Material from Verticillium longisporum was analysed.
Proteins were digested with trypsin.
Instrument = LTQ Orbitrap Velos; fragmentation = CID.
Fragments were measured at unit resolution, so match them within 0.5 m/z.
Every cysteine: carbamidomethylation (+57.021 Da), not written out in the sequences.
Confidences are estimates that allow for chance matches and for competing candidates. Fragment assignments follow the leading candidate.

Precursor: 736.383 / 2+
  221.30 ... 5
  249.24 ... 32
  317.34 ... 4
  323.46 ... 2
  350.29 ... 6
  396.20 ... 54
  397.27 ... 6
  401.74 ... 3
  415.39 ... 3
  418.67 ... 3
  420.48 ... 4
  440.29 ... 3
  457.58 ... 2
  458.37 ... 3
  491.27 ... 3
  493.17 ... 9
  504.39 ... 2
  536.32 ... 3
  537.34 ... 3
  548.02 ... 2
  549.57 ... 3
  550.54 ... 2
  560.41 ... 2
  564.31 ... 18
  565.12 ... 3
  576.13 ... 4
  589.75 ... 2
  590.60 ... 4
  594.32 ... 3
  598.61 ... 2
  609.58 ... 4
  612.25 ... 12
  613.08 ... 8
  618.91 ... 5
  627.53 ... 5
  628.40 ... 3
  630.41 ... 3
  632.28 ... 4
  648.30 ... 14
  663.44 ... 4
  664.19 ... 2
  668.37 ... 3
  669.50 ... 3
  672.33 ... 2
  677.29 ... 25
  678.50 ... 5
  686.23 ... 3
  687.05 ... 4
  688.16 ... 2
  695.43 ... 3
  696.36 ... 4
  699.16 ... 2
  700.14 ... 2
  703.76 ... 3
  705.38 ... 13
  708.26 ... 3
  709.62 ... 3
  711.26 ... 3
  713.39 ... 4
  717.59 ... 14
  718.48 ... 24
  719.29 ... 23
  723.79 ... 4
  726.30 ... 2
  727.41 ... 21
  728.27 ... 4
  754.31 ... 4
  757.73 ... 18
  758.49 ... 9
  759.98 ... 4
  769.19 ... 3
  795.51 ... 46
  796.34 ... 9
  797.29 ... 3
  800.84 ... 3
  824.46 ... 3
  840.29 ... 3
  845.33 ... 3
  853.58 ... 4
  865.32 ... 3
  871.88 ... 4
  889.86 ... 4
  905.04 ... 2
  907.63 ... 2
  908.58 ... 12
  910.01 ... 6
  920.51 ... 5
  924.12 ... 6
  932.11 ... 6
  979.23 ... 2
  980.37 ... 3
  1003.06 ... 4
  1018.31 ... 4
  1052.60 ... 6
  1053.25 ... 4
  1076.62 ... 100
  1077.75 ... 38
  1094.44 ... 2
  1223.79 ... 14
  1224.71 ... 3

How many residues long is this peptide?
The peptide is 13 residues long.

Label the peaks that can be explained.
y6+: 648.30
y7+ +F: 795.51
y8+ +L: 908.58
y10+ +PA: 1076.62
y11+ +F: 1223.79
y11++: 612.25
b2+ +(pyro)-QH: 249.24
b3+ +F: 396.20
b4+ +P: 493.17
b5+ +A: 564.31
b6+ +L: 677.29
b7+ +F: 824.46
b9+ +VE: 1052.60
y6-H2O+: 630.41
a5+: 536.32
precursor-H2O++: 727.41
b3+ isotope: 397.27
b5+ isotope: 565.12
y7+ isotope: 796.34
y10+ isotope: 1077.75
y11+ isotope: 1224.71

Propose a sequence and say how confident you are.
(pyro)-QHFPALFVETTAK
Est. probability: 0.99

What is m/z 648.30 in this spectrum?
m/z 648.30 represents y6+, namely the last 6 residues (VETTAK), charge 1+.

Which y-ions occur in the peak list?
y6, y7, y8, y10 and y11.

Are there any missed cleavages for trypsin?
Zero.